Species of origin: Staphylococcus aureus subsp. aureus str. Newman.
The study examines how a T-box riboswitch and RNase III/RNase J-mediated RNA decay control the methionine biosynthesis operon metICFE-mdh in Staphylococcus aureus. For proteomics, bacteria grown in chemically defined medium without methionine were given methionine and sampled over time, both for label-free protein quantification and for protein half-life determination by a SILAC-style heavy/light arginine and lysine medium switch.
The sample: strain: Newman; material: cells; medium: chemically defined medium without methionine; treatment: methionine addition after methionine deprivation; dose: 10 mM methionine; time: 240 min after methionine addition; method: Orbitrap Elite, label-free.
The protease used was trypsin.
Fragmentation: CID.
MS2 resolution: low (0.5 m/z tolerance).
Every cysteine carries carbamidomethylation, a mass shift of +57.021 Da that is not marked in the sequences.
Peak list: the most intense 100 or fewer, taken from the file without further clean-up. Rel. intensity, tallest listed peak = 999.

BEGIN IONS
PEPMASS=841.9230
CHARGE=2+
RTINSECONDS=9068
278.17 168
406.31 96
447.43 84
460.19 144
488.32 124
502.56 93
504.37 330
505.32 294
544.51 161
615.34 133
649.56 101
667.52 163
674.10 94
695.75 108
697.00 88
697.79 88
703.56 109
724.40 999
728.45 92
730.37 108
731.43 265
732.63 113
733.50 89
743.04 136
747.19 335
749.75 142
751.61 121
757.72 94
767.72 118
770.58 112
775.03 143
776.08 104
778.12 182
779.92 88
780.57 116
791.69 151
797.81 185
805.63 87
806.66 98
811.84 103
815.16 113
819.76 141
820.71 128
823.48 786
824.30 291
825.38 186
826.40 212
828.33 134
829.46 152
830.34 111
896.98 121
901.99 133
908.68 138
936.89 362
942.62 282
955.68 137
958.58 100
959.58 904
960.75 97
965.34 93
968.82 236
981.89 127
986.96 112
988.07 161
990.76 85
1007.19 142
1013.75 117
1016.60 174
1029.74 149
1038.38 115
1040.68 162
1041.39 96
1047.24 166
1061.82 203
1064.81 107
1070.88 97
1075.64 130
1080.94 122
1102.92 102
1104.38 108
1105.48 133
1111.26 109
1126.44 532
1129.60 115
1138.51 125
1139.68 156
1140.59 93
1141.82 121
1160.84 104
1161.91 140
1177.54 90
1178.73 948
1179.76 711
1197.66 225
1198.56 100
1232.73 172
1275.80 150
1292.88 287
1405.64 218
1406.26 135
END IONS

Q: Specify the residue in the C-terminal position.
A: D = aspartate.

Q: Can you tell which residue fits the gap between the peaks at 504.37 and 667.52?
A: The spacing comes out at 163.15. That corresponds to tyrosine (Y), residue mass 163.06.

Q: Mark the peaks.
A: 278.17 -> y3 +SGD, 504.37 -> y5 +LL, 667.52 -> y6 +Y, 724.40 -> y7 +G, 823.48 -> y8 +V, 1178.73 -> y11 +NQI, 406.31 -> b4, 505.32 -> b5 +V, 959.58 -> b9, 1016.60 -> b10 +G, 488.32 -> b5-NH3, 730.37 -> b7-NH3, 824.30 -> y8 isotope, 960.75 -> b9 isotope

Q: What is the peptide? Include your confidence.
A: GYNAVNQIVGYLLSGD [confident]